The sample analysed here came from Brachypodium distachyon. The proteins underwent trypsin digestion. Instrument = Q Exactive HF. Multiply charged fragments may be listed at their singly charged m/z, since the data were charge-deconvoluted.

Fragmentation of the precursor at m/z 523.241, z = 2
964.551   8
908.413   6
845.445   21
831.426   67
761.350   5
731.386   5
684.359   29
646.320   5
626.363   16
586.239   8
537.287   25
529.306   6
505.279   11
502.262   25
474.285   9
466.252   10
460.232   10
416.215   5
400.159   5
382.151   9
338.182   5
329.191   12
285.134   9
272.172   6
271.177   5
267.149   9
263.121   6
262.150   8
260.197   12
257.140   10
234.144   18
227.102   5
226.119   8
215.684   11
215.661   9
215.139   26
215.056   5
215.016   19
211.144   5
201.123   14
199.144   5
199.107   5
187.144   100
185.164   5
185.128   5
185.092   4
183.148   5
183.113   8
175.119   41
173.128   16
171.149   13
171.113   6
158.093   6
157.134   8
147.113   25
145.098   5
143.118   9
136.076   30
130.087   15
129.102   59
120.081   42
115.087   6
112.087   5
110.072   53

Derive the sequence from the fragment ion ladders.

Precursor record: m/z 523.241 | charge 2+ | neutral mass 1044.467 Da.

y series from the C-terminal end, starting value H2O + H+ (19.018):
y1 147.113: +128.095 = K
y2 234.144: +87.031 = S
y4 460.232: +226.088 = tentatively E + P, order unknown
y5 646.320: +186.088 = W
y6 761.350: +115.030 = D
y7 908.413: +147.063 = F
Between the last y ion and the whole peptide (MH+): 137.06 = H

b ladder, read from the N-terminal end, beginning with a proton (1.007):
b2 285.134: +284.127 = tentatively F + H, order unknown
b3 400.159: +115.025 = D
b4 586.239: +186.080 = W

So far the sequence reads HFDW<226.088>SK, with masses in place of the unread parts.

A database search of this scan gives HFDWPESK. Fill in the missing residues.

The gap of 226.088 is PE, calculated 226.095.
The whole peptide comes to 1044.466 Da, against 1044.467 measured.

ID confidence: 99%
Annotated peaks: 147.113 is y1; 234.144 is y2; 460.232 is y4; 646.320 is y5; 761.350 is y6; 908.413 is y7; 285.134 is b2; 400.159 is b3; 586.239 is b4; 129.102 is y1-H2O; 130.087 is y1-NH3; 382.151 is b3-H2O; 257.140 is a2; 110.072 is immonium H; 120.081 is immonium F